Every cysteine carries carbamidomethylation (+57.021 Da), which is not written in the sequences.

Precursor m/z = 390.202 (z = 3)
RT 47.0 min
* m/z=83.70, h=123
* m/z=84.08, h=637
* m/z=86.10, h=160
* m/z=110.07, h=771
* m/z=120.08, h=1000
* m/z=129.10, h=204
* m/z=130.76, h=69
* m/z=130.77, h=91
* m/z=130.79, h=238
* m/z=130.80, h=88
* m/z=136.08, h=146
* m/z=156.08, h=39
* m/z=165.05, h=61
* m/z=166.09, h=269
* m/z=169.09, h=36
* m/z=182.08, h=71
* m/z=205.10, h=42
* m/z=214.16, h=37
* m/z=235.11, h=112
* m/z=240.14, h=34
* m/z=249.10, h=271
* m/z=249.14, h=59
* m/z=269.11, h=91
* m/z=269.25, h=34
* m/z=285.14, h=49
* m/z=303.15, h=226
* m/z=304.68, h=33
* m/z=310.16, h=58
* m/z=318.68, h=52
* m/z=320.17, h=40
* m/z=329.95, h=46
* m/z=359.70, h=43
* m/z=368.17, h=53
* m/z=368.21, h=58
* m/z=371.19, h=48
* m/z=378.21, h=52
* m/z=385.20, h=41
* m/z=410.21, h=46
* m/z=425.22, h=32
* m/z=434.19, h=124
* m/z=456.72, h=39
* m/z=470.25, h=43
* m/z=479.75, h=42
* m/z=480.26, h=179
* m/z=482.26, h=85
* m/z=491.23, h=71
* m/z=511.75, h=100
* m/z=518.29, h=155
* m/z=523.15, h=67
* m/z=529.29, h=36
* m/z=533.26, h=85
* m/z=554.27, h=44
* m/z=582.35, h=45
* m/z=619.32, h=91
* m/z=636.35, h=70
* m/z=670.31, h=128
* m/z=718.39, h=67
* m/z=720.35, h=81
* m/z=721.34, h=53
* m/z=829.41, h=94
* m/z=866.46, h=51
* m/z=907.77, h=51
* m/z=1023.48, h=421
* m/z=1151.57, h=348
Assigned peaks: imm(K-NH3) at 84.08, imm(L/I) at 86.10, imm(H) at 110.07, imm(F) at 120.08, y1 at 166.09, b2-NH3 at 240.14, internal MH at 269.11, y2-H2O at 285.14, y2 at 303.15, b5-NH3 2+ at 310.16, b5 2+ at 318.68, b6-NH3 2+ at 359.70, internal HVM at 368.17, b6 2+ at 368.21, internal QLE at 371.19, b7-NH3 2+ at 425.22, y3 at 434.19, y7 2+ at 456.72, b4-NH3 at 482.26, y8-H2O 2+ at 511.75, y4 at 533.26, b5-NH3 at 619.32, b5 at 636.35, y5 at 670.31, b6-NH3 at 718.39, b7 at 866.46, y8-NH3 at 1023.48
Call: KQLEHVMHF
Posterior probability: 99%
Calculated mass: 1167.5859 Da | Matched intensity: 60% | From protein: Transcription intermediary factor 1-alpha (TRIM24, O15164) | Taxon: Homo sapiens | Residues whose order the peaks leave open: K1-Q2, L3-E4

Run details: Taxon: Homo sapiens. Recorded for this sample: strain: Fibro-iPSC; material: cells; treatment: interferon gamma; dose: 40 ng/mL; time: 72 hours; extract: MHC class I immunoprecipitation (W6/32). The peptides were not produced by a protease digestion step. Mass spectrometer used: Q Exactive HF.